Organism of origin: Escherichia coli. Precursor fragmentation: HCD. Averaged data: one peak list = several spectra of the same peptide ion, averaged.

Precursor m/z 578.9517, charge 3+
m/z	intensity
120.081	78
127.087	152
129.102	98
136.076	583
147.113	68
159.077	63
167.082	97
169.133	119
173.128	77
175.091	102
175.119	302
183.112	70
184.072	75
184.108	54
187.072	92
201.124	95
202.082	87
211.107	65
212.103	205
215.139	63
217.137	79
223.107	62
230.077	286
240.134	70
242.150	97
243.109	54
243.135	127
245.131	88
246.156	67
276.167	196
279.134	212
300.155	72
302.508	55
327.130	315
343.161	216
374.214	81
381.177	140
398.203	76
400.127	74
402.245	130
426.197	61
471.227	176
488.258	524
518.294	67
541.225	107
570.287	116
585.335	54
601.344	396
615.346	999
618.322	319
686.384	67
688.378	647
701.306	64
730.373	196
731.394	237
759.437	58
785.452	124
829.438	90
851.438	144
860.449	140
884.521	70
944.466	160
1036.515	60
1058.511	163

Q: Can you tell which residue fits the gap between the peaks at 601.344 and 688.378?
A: The distance between the peaks is 87.034, which fits the residue mass of serine (S), 87.032.

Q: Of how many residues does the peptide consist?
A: 15 residues.

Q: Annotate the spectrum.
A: y1 (175.119), y2 (246.156), y3 (374.214), y4 (488.258), y5 (601.344), y6 (688.378), y7 (851.438), y9 (1036.515), b2 (230.077), b3 (343.161), b5 (570.287), a2 (202.082), int. VEA (300.155), imm. Y (136.076)

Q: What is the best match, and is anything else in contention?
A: NDLQVEANYSINQAR
Match confidence: 0.99
Close rivals: none close

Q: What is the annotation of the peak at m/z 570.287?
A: m/z: 570.287 | Ion: b5 | Description: the first 5 residues (NDLQV), charge 1+